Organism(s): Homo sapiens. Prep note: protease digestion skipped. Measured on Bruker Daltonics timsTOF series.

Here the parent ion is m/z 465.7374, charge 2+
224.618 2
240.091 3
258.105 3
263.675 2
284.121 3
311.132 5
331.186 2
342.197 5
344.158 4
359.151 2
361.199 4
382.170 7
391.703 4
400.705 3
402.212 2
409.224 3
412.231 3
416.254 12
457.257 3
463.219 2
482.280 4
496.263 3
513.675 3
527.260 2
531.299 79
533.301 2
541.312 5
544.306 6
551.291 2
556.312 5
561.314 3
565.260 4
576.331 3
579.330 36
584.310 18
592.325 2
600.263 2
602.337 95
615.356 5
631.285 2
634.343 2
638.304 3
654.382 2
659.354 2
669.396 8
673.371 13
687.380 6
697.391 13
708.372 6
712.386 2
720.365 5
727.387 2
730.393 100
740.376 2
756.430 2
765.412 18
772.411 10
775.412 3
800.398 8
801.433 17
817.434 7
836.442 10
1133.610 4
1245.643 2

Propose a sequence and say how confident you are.
EAGAAGLRW (confidence 0.99)

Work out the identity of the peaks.
b3-H2O 240.091 | b3 258.105 | b4-H2O 311.132 | y2 361.199 | b5-H2O 382.170 | y3-NH3 457.257 | y4 531.299 | y5 602.337 | y6 673.371 | b8-H2O 708.372 | y7 730.393 | y8 801.433